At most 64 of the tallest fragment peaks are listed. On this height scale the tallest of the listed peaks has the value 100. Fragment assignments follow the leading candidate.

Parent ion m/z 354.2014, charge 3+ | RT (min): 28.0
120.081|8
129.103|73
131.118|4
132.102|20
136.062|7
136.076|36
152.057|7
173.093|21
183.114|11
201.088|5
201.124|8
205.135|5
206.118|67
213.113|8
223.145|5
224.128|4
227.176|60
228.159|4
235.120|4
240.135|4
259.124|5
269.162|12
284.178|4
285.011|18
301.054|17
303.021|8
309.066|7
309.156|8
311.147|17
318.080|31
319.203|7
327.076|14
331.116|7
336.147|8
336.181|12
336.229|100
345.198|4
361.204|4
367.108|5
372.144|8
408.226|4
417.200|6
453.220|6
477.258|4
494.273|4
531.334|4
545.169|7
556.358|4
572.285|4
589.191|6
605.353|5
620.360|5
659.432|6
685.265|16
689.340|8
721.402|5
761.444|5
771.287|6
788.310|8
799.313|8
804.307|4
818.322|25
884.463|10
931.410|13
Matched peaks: y1 +L at 132.102, y2 +H at 269.162, y4 +AH at 477.258, y5 +K at 605.353, y7 +GV at 761.444, b2 +AE at 201.088, a2 at 173.093
Peptide call: AEVGVKAHHL
Est. probability: 90%
Modified residues: none; Formula: C47H77N15O13; Theoretical neutral mass: 1059.5825 Da; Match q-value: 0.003; Protein: Interferon-induced helicase C domain-containing protein 1 (IFIH1, Q9BYX4); Precursor neutral mass: 1059.582 Da

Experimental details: Sample source (organism): Homo sapiens. Sample details: material: lung tumor tissue; clinical group: non-small cell lung carcinoma; extract: MHC class I immunoprecipitation (W6/32), eluted peptides. Which protease was used? None; the peptides were measured undigested. The instrument in this experiment was orbitrap.